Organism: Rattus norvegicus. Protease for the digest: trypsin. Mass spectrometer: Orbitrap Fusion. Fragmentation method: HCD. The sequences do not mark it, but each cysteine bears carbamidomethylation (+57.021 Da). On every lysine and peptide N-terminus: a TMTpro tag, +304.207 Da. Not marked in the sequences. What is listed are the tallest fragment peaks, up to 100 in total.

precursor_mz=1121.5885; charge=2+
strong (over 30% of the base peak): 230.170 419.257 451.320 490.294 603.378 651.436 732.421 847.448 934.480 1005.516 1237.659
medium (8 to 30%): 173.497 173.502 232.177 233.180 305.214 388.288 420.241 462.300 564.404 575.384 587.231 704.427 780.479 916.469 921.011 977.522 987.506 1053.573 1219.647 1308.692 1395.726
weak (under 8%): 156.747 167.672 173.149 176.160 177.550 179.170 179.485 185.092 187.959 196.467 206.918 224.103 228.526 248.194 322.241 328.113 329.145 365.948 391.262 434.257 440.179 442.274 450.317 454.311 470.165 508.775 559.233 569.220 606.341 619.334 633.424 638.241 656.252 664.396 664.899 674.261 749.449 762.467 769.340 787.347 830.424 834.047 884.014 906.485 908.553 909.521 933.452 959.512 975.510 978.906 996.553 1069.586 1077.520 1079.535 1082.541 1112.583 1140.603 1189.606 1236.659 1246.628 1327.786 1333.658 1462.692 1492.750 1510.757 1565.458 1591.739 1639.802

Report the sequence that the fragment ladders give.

A neutral mass of 2241.162 Da follows from the precursor at m/z 1121.5885 with charge 2+.

y ladder as read from the C-terminus, with water plus a proton (19.018) as the base:
y1 451.320: +432.302 = K(+304.21)
y2 564.404: +113.084 = L/I
y3 651.436: +87.032 = S
y4 780.479: +129.043 = E
y5 909.521: +129.042 = E
y6 996.553: +87.032 = S
y7 1053.573: +57.020 = G
y8 1140.603: +87.030 = S
y9 1237.659: +97.056 = P
y10 1308.692: +71.033 = A
y11 1395.726: +87.034 = S
y12 1510.757: +115.031 = D
y13 1639.802: +129.045 = E
Gap from the last y ion to MH+: 602.37 = unidentified residues

Here is the b series, read from the N-terminus and starting from a proton (1.007):
b1 419.257: +418.250 = N with the terminal +304.21
b2 490.294: +71.037 = A
b3 603.378: +113.084 = L/I
b4 732.421: +129.043 = E
b5 847.448: +115.027 = D
b6 934.480: +87.032 = S
b7 1005.516: +71.036 = A
b9 1189.606: +184.090 = tentatively P + S, order unknown
b10 1246.628: +57.022 = G
b11 1333.658: +87.030 = S
b12 1462.692: +129.034 = E
b13 1591.739: +129.047 = E
MH+ - H2O - last b ion: 632.42 = unidentified residues

Sequence matched: NALEDSAPSGSEESLK (theoretical mass 2241.162 Da). Note that the steps do not separate L from I.

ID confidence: very high
Assigned peaks:
internal PS: 185.092
cleaved tag: 305.214
internal PSGS: 329.145
a1: 391.262
b1: 419.257
y1: 451.320
a2: 462.300
b2: 490.294
y2: 564.404
a3: 575.384
internal PSGSEE: 587.231
b3: 603.378
y9++: 619.334
y3-H2O: 633.424
y3: 651.436
a4: 704.427
b4: 732.421
y4-H2O: 762.467
y4: 780.479
b5-NH3: 830.424
b5: 847.448
a6: 906.485
y5: 909.521
b6-H2O: 916.469
b6: 934.480
a7: 977.522
b7-H2O: 987.506
y6: 996.553
b7: 1005.516
y7: 1053.573
precursor-H2O++: 1112.583
y8: 1140.603
b9: 1189.606
y9-H2O: 1219.647
y9: 1237.659
b10: 1246.628
y10: 1308.692
b11: 1333.658
y11: 1395.726
b12: 1462.692
y12-H2O: 1492.750
y12: 1510.757
b13: 1591.739
y13: 1639.802